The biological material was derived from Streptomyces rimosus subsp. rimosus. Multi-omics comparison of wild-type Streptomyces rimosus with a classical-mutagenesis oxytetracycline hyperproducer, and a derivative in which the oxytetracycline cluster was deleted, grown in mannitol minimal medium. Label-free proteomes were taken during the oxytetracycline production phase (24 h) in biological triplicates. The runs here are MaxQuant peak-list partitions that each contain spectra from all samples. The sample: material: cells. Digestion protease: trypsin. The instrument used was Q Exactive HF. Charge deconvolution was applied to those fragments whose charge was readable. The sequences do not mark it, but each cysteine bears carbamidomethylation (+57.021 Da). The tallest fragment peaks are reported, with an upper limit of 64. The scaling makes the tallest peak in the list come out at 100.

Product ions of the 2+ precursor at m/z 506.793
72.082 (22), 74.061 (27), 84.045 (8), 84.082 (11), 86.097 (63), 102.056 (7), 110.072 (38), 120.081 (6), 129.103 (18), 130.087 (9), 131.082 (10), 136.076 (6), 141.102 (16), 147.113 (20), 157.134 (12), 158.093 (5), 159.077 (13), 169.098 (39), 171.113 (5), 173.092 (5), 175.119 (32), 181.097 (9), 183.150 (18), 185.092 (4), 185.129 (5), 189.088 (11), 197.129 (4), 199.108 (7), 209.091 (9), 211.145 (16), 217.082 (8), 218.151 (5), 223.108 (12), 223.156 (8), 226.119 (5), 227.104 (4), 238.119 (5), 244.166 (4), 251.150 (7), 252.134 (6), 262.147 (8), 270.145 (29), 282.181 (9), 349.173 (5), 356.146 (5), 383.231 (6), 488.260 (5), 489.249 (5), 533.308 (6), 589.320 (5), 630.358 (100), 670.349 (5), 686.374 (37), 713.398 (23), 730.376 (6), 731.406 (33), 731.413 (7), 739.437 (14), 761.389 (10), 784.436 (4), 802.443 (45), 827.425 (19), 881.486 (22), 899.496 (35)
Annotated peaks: 72.08 imm. V | 74.06 imm. T | 86.10 imm. L/I | 131.08 internal-SA-28 | 141.10 internal-PA-28 | 158.09 y1-17 | 159.08 internal-SA | 169.10 internal-PA | 171.11 internal-AV | 173.09 internal-AT | 175.12 y1 | 181.10 internal-TP-18 | 183.15 a2 | 189.09 internal-TS | 199.11 internal-TP | 211.15 b2 | 252.13 internal-PAT-18 | 270.15 internal-PAT | 282.18 b3 | 383.23 b4 | 533.31 y5 | 630.36 y6 | 713.40 y7-18 | 731.41 y7 | 784.44 y8-18 | 802.44 y8 | 881.49 y9-18 | 899.50 y9
Assignment: LPATPTSAVR - 99%
Formula: C44H77N13O14; Theoretical neutral mass: 1011.5713 Da; Share of listed intensity explained: 64%; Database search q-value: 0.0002; Stretches of unproven order: T6-V9